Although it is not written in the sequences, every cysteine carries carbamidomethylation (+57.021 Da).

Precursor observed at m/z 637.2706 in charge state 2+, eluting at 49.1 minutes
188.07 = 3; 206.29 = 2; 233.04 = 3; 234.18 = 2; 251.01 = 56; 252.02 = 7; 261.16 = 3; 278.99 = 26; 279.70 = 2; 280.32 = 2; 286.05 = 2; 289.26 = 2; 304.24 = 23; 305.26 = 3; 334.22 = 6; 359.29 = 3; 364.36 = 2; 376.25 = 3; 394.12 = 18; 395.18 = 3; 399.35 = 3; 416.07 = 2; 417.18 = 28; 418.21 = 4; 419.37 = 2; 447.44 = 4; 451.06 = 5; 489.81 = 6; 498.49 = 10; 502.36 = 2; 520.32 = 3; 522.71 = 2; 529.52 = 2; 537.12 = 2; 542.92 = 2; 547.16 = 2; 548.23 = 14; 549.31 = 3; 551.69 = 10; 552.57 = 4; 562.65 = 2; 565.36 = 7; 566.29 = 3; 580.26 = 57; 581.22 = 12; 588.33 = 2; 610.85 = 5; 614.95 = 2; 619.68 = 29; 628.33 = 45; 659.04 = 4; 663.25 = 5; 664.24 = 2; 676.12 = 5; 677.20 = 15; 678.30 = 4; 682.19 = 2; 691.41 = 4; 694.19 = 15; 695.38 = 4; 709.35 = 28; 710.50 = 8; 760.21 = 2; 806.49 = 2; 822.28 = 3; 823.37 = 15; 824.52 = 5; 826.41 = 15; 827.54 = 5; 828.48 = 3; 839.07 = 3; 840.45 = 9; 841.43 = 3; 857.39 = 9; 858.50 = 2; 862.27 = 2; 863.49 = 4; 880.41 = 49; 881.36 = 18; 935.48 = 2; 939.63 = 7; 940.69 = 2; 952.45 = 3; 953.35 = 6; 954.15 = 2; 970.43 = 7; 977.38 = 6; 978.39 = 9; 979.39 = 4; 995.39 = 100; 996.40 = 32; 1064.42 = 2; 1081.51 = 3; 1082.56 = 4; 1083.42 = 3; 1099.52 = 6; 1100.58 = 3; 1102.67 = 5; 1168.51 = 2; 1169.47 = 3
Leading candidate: DYDGNEYLER
P(correct): 0.99
Precursor mass error: +0.6 ppm | Matched intensity: 74% | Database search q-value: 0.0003 | From protein: M3 family oligoendopeptidase (HNR31_001020, A0A7V9Z563) | Neutral mass: 1272.527 Da
Matched peaks: [(304.24, "y2"), (417.18, "y3"), (580.26, "y4"), (709.35, "y5"), (823.37, "y6"), (880.41, "y7"), (995.39, "y8"), (498.49, "y8++"), (278.99, "b2"), (394.12, "b3"), (451.06, "b4"), (694.19, "b6"), (857.39, "b7"), (970.43, "b8"), (1099.52, "b9"), (691.41, "y5-H2O"), (977.38, "y8-H2O"), (978.39, "y8-NH3"), (261.16, "b2-H2O"), (547.16, "b5-H2O"), (548.23, "b5-NH3"), (676.12, "b6-H2O"), (677.20, "b6-NH3"), (953.35, "b8-NH3"), (251.01, "a2"), (628.33, "parent-H2O++"), (395.18, "b3 iso1"), (418.21, "y3 iso1"), (549.31, "b5-NH3 iso1"), (581.22, "y4 iso1"), (678.30, "b6-NH3 iso1"), (695.38, "b6 iso1"), (710.50, "y5 iso1"), (824.52, "y6 iso1"), (858.50, "b7 iso1"), (881.36, "y7 iso1"), (954.15, "b8-NH3 iso1"), (979.39, "y8-NH3 iso1"), (996.40, "y8 iso1"), (1100.58, "b9 iso1")]

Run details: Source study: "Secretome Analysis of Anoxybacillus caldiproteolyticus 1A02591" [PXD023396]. Sample source (organism): Thermaerobacillus caldiproteolyticus. Experimental condition: strain: 1A02591; material: culture supernatant (secretome); medium: casein medium (0.3% casein, 0.2% yeast extract, artificial seawater, pH 7.5); time: 12 h growth at 55°C; extract: TCA/acetone precipitated proteins, trypsin digest; genome: JAEILW000000000. The proteins had been digested by trypsin. MS2 spectra: CID, acquired on LTQ Orbitrap Elite. Fragments were measured at unit resolution, so match them within 0.5 m/z.